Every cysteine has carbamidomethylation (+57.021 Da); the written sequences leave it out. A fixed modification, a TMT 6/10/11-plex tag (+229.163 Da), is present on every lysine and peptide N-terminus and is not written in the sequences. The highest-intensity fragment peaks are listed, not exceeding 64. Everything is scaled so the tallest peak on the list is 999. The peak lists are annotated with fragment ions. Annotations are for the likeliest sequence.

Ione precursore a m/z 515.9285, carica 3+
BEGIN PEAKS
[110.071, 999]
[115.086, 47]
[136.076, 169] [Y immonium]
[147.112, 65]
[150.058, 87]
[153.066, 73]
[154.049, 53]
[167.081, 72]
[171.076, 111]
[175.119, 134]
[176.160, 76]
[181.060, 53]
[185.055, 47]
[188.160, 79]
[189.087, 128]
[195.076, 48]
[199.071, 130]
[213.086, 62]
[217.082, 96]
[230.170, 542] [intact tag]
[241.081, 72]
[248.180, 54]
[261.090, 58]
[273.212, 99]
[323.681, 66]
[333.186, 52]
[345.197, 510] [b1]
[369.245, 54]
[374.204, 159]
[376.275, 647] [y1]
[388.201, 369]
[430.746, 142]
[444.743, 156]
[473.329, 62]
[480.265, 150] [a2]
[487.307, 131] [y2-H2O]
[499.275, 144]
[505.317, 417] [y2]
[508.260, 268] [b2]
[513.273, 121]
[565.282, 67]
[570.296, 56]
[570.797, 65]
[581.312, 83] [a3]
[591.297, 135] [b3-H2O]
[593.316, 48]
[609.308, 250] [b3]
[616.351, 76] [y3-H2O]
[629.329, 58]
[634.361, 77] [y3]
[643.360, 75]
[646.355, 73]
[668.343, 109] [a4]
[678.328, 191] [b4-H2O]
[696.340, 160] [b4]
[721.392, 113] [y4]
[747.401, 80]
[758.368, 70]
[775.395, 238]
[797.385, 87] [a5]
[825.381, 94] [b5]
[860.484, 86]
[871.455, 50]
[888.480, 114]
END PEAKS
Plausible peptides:
1) DYTSESEEK (secure)
Modified residues: only the fixed ones
Calculated monoisotopic mass: 1544.7612 Da

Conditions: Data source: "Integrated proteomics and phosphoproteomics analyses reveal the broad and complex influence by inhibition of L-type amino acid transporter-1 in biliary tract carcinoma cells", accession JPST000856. The sample comes from Homo sapiens. Cells treated with JPH203 for 1 day; proteins digested, TMT-labelled, phosphopeptides enriched by immobilized metal affinity chromatography (IMAC) or whole proteome analysed; fractionated; LC-MS/MS on Q Exactive with MS2-based TMT quantitation. Experimental condition: strain: KKU-100; material: biliary tract cancer cells; extract: whole proteome. Digestion protease: trypsin. Tandem mass spectra were obtained on Q Exactive.